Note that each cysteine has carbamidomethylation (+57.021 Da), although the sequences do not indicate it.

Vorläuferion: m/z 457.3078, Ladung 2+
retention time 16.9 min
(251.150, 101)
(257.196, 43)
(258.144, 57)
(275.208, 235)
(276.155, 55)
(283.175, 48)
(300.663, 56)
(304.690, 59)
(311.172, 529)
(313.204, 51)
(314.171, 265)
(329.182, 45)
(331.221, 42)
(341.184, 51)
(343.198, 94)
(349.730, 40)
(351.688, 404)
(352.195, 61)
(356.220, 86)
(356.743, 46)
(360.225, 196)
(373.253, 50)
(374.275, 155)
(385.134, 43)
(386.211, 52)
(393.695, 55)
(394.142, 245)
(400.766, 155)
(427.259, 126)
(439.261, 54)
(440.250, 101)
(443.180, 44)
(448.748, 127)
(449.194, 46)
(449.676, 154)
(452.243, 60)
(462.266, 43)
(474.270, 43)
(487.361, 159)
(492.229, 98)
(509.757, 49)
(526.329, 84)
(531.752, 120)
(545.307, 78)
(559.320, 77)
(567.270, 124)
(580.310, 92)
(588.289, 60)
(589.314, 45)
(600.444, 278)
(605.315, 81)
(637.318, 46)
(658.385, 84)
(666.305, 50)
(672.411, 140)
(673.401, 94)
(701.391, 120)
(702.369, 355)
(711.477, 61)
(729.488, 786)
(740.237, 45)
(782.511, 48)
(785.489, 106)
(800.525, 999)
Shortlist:
#1 IAELLVKK, probability 99%
Monoisotopic mass: 912.6008 Da
Precursor error: +0.3 ppm
Explained intensity: 40%
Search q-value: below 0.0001
Source protein: Antifreeze protein (MXAN_5582, Q1D0V2)
Residues: 171-178
Species: Myxococcus xanthus
Measured neutral mass: 912.601 Da
What each peak is:
(251.150, 101) (?)
(257.196, 43) (y2-H2O+)
(258.144, 57) (?)
(275.208, 235) (y2+)
(276.155, 55) (?)
(283.175, 48) (?)
(300.663, 56) (?)
(304.690, 59) (?)
(311.172, 529) (?)
(313.204, 51) (?)
(314.171, 265) (b3+)
(329.182, 45) (?)
(331.221, 42) (?)
(341.184, 51) (?)
(343.198, 94) (?)
(349.730, 40) (?)
(351.688, 404) (?)
(352.195, 61) (?)
(356.220, 86) (internal-ELL)
(356.743, 46) (?)
(360.225, 196) (?)
(373.253, 50) (?)
(374.275, 155) (y3+)
(385.134, 43) (?)
(386.211, 52) (?)
(393.695, 55) (?)
(394.142, 245) (?)
(400.766, 155) (y7++)
(427.259, 126) (b4+)
(439.261, 54) (?)
(440.250, 101) (?)
(443.180, 44) (?)
(448.748, 127) (?)
(449.194, 46) (?)
(449.676, 154) (?)
(452.243, 60) (?)
(462.266, 43) (?)
(474.270, 43) (?)
(487.361, 159) (y4+)
(492.229, 98) (?)
(509.757, 49) (?)
(526.329, 84) (?)
(531.752, 120) (?)
(545.307, 78) (?)
(559.320, 77) (?)
(567.270, 124) (?)
(580.310, 92) (?)
(588.289, 60) (?)
(589.314, 45) (?)
(600.444, 278) (y5+)
(605.315, 81) (?)
(637.318, 46) (?)
(658.385, 84) (?)
(666.305, 50) (?)
(672.411, 140) (?)
(673.401, 94) (?)
(701.391, 120) (?)
(702.369, 355) (?)
(711.477, 61) (y6-H2O+)
(729.488, 786) (y6+)
(740.237, 45) (?)
(782.511, 48) (y7-H2O+)
(785.489, 106) (?)
(800.525, 999) (y7+)

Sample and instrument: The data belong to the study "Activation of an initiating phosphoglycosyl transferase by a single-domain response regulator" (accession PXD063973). Sample species: Myxococcus xanthus DK 1622. Recorded for this sample: strain: DK1622 background; material: cells. The protein sample was treated with trypsin for digestion. Mass spectrometer Orbitrap Exploris 480, fragmentation HCD.